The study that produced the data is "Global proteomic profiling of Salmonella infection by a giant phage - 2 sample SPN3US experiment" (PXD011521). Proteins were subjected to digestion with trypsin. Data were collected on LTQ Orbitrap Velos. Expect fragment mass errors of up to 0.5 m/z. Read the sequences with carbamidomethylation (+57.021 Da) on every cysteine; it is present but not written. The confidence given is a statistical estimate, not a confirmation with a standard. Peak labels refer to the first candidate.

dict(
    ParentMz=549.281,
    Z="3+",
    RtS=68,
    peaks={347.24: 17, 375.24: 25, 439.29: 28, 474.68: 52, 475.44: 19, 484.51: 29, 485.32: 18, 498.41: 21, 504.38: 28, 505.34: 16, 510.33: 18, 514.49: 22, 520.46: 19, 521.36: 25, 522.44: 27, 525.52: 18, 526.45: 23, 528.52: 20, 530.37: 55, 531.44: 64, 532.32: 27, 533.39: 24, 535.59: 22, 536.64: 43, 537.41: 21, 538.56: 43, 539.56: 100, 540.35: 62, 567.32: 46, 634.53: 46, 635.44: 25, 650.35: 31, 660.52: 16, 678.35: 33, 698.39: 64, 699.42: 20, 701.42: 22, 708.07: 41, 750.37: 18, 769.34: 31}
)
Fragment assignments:
  347.24 y3 +SLK
  510.33 y4 +Y
  567.32 y5 +G
  698.39 y6 +M
  769.34 y7 +A
  634.53 y12^2+
  530.37 y15^3+ +HAL
  678.35 b7
  375.24 b8^2+ +A
  439.29 b9^2+ +Q
  474.68 b10^2+ +A
  650.35 b13^2+ +MGY
  750.37 b15^2+ +SL
  699.42 y6 13C
Best match: GHALEAVAQAMGYSLK - 99%
Matched intensity: 38%; Bond coverage: 10 of 15; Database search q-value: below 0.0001; Stretches of unproven order: H2-L4, E5-V7, S14-L15